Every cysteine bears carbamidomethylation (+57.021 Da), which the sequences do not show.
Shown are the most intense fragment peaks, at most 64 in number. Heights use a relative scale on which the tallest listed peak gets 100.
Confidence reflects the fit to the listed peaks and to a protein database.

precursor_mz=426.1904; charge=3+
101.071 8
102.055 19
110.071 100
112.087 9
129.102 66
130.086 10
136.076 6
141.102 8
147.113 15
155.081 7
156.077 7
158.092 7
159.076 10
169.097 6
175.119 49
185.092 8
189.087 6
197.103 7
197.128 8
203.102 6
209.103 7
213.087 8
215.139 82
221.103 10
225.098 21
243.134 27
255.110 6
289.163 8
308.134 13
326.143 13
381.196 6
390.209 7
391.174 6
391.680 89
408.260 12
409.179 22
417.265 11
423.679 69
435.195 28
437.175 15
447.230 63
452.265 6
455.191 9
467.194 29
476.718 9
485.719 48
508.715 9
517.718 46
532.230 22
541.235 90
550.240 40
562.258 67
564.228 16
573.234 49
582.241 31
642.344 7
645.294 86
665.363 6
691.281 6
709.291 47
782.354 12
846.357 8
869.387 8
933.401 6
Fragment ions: {"y1 +R": 175.12, "y2 +N": 289.16, "y3 +T": 390.21, "y4 +G": 447.23, "y5 +D": 562.26, "y6 +M[+15.9949]": 709.29, "y7 +H": 846.36, "y7(2+)": 423.68, "y8(2+) +S": 467.19, "y9(2+) +T": 517.72, "y10(2+) +E": 582.24, "b2 +IE": 243.13, "y1-17": 158.09, "y6-64": 645.29, "y6-18": 691.28, "y7-64": 782.35, "y7-64(2+)": 391.68, "y8-64": 869.39, "y8-64(2+)": 435.20, "y9-64(2+)": 485.72, "y9-18(2+)": 508.72, "y10-64(2+)": 550.24, "y10-18(2+)": 573.23, "a2": 215.14, "internal GT": 159.08, "internal TS": 189.09, "internal SH-28": 197.10, "internal SH": 225.10, "internal TSH-18": 308.13, "internal TSH": 326.14, "internal ETSH": 455.19, "Imm-E": 102.06, "Imm-H": 110.07, "Imm-R-17": 112.09}
Proposed sequence: IETSHM[+15.9949]DGTNR (high, 99%)
Formula: C49H81N17O21S | Calculated mass: 1275.5514 Da | Error: -1.6 ppm | Cleavages seen: 10 of 10 | Protein: Nidogen-1 (Nid1, P10493) | Order not shown by the fragments: none

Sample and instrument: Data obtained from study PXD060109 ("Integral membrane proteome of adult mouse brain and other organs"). Sample from Mus musculus. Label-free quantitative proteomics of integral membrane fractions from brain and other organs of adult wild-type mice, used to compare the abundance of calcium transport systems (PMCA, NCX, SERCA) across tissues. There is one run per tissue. Experimental condition: genotype: wild type; material: lung; extract: integral membrane fraction (carbonate-extracted); time: adult. Enzyme used for proteolysis: trypsin.